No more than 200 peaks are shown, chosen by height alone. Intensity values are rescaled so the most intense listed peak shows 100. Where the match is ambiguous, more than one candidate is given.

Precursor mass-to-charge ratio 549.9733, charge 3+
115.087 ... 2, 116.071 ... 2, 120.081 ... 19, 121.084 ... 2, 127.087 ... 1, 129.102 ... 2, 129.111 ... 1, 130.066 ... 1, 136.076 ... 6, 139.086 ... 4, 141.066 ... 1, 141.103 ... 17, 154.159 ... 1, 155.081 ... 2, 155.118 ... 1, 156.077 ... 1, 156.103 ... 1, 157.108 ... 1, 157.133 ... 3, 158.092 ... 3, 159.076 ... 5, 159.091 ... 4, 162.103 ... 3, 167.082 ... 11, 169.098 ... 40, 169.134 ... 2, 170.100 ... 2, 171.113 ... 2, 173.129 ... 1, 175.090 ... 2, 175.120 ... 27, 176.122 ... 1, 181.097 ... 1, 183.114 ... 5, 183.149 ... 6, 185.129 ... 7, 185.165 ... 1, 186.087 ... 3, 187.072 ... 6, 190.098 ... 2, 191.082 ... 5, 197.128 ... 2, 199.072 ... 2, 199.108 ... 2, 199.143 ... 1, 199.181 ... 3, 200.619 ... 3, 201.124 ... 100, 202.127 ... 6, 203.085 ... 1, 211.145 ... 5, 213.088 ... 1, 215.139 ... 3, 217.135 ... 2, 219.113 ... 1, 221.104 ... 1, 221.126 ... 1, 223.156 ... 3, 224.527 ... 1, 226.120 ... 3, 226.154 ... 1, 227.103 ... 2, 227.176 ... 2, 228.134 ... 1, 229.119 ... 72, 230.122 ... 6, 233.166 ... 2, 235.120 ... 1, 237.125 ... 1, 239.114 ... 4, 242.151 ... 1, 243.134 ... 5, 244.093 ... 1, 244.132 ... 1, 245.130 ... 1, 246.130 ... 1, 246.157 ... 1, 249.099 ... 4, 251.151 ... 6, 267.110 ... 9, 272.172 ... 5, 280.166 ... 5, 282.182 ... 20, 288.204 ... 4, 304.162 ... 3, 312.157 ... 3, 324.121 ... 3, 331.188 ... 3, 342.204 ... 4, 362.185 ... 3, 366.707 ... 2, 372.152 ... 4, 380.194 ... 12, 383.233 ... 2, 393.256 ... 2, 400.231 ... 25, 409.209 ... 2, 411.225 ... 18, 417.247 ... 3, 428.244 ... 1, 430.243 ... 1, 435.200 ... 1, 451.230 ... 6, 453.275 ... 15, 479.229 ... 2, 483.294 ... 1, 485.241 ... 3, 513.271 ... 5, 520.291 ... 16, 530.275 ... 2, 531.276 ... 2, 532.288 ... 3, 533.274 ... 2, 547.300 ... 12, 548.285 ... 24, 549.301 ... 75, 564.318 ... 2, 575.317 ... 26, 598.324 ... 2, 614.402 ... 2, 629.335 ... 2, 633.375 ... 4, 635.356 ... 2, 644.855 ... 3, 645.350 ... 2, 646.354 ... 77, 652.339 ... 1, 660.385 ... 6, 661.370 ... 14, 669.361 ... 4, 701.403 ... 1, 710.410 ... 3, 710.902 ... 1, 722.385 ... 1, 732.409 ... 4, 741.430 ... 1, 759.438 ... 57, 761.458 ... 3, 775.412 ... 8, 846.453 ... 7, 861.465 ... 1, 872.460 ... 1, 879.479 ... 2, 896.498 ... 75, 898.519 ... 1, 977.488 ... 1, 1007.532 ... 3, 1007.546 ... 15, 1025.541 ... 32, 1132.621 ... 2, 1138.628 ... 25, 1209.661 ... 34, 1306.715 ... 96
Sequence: DLIPALEHLAASLER [very high, 99%]
Modifications: none
Molecular formula: C73H122N20O23
Precursor mass error: -0.7 ppm
Intensity explained: 69%
Species: Streptomyces rimosus
Stretches of unproven order: D1-L2, A11-S12
Ion assignments: [(141.066, "AS-H2O internal"), (141.103, "PA-CO internal"), (157.108, "y1-H2O"), (157.133, "AL-CO internal"), (158.092, "y1-NH3"), (159.076, "AS internal"), (169.098, "PA internal"), (170.100, "PA internal iso1"), (175.120, "y1"), (176.122, "y1 iso1"), (183.149, "IP-CO internal"), (185.129, "AL internal"), (199.181, "LI-CO internal"), (201.124, "a2"), (202.127, "a2 iso1"), (211.145, "IP internal"), (215.139, "LE-CO internal"), (223.156, "HL-CO internal"), (227.176, "LI internal"), (229.119, "b2"), (230.122, "b2 iso1"), (239.114, "EH-CO internal"), (243.134, "LE internal"), (244.132, "y4-NH3^2"), (249.099, "EH-H2O internal"), (251.151, "HL internal"), (267.110, "EH internal"), (282.182, "IPA internal"), (304.162, "y2"), (342.204, "b3"), (362.185, "LEH-H2O internal"), (380.194, "LEH internal"), (411.225, "PALE internal"), (417.247, "y3"), (451.230, "ALEH internal"), (513.271, "y9^2"), (548.285, "PALEH internal"), (575.317, "y5"), (644.855, "y12-H2O^2"), (646.354, "y6"), (661.370, "PALEHL internal"), (701.403, "y13-H2O^2"), (710.410, "y13^2"), (741.430, "y7-H2O"), (759.438, "y7"), (879.479, "y8-NH3"), (896.498, "y8"), (1007.532, "y9-H2O"), (1025.541, "y9"), (1138.628, "y10"), (1209.661, "y11"), (1306.715, "y12")]

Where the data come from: Source organism: Streptomyces rimosus subsp. rimosus. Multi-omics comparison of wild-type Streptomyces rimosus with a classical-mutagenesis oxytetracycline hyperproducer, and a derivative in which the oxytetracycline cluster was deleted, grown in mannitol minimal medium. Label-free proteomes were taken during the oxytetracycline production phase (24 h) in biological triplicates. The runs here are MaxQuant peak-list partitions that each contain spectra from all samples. Experimental condition: material: cells. The digestion used trypsin. Run on Q Exactive HF. Processing: isotope clusters collapsed and converted to charge 1; other peaks left as measured.